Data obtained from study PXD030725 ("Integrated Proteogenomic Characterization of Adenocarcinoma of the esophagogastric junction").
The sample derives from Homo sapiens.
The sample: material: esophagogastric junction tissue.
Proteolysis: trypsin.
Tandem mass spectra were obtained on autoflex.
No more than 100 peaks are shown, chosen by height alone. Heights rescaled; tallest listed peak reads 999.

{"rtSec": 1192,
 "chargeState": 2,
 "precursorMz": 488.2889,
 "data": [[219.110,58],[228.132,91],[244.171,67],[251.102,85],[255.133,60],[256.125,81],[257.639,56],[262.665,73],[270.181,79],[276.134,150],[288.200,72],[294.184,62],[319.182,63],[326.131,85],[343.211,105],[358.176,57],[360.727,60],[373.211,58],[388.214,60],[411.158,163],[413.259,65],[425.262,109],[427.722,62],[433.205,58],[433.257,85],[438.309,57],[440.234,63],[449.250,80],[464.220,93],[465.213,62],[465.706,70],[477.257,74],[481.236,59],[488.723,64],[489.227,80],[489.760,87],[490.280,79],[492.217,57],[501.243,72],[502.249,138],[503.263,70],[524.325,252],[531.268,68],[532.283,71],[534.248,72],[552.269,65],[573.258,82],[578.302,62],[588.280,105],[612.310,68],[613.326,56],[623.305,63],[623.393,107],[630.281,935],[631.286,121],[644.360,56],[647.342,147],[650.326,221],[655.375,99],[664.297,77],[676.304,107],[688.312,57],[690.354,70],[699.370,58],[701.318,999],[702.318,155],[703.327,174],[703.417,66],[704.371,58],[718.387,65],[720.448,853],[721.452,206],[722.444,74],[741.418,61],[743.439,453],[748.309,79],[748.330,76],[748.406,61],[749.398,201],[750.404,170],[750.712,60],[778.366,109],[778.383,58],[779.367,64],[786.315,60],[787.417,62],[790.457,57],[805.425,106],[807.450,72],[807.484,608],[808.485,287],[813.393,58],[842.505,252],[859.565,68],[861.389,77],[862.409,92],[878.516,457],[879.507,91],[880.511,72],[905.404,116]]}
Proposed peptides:
#1 PASPVVHIR (confidence 99%)
PTMs: none; Elemental formula: C44H74N14O11; Monoisotopic mass: 974.5661 Da; From protein: Heterogeneous nuclear ribonucleoprotein L (HNRNPL, P14866); Residues: 99-107; Protein's organism: Homo sapiens; Termini: one end was not made by the enzyme; Residues the ladder does not order: I8-R9
Annotation:
a3: 228.132
b3: 256.125
y4^2: 262.665
y2: 288.200
y6^2: 360.727
y3: 425.262
y4: 524.325
y5: 623.393
y6-NH3: 703.417
y6: 720.448
y6 isotope: 721.452
y7-NH3: 790.457
y7: 807.484
y7 isotope: 808.485
y8: 878.516